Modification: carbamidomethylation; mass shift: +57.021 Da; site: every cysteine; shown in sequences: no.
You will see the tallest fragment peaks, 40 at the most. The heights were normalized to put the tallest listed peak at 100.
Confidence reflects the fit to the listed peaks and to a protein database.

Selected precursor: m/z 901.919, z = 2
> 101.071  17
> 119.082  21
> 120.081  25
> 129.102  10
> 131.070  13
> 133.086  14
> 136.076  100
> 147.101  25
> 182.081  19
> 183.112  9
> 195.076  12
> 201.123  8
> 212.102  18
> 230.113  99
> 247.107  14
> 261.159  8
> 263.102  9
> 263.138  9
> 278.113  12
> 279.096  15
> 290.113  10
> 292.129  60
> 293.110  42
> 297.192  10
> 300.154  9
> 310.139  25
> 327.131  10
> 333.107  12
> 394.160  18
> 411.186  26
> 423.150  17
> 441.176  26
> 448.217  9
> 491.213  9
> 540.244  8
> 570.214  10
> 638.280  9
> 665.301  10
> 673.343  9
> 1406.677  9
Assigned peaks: 182.081 -> y1; 310.139 -> y2; 411.186 -> y3; 423.150 -> b4; 570.214 -> b5; 292.129 -> y2-18; 293.110 -> y2-17; 394.160 -> y3-17; 290.113 -> b3-18; 441.176 -> internal-NYY; 448.217 -> internal-GLNY; 540.244 -> internal-NYYV; 101.071 -> Q immonium; 120.081 -> F immonium; 136.076 -> Y immonium
Call: GSYDFLGLNYYVTQY (high, 90%)
Modified residues: none | Molecular formula: C86H115N17O26 | Monoisotopic mass: 1801.8199 Da | Matched intensity: 52% | Bond coverage: 5 of 14 | Termini: one end was not made by the enzyme | Order not shown by the fragments: G1-D4, L6-V12

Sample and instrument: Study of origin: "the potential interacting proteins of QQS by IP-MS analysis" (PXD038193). Biological source: Arabidopsis thaliana. Experimental condition: material: anthers; time: flower stage 12-15; genotype: wild type; extract: anti-FLAG immunoprecipitation. Proteolysis: trypsin. The peptide ions were fragmented by HCD; the mass spectrometer was LTQ.